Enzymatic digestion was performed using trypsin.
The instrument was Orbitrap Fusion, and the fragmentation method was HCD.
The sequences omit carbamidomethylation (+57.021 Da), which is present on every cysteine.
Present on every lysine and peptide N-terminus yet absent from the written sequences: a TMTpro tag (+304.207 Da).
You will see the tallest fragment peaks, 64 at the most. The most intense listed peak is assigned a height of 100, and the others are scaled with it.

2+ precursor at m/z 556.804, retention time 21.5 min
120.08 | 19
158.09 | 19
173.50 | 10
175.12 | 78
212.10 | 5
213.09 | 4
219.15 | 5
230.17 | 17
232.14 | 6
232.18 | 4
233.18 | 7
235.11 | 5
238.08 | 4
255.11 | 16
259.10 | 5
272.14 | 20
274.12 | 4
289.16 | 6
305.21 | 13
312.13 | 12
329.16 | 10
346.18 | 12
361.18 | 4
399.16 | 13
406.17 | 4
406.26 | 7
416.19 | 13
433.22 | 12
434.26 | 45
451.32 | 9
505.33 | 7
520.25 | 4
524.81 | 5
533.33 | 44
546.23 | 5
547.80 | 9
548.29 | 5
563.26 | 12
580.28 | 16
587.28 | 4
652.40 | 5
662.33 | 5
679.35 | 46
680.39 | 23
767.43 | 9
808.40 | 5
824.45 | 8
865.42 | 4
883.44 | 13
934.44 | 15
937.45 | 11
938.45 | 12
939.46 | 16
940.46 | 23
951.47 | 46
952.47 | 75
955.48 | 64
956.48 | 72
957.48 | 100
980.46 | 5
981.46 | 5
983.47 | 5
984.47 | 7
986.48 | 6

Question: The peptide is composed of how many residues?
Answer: 7 residues long.

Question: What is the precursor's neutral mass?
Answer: The value is 1111.593 Da, the product of (m/z − 1.00728) and 2.

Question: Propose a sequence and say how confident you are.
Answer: EVFSGNR
How sure: 0.99

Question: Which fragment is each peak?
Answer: 175.12 is y1, 679.35 is y6, 434.26 is b1, 533.33 is b2, 680.39 is b3, 272.14 is y2-NH3, 120.08 is F immonium, 158.09 is y1-NH3, 580.28 is y5, 305.21 is intact tag, 416.19 is y4-NH3, 346.18 is y3, 433.22 is y4, 563.26 is y5-NH3, 329.16 is y3-NH3, 547.80 is precursor-H2O²⁺, 767.43 is b4, 824.45 is b5, 406.26 is a1, 505.33 is a2, 289.16 is y2, 548.29 is precursor-NH3²⁺, 662.33 is y6-NH3, 652.40 is a3, 235.11 is internal FS, 259.10 is internal SGN, 406.17 is internal FSGN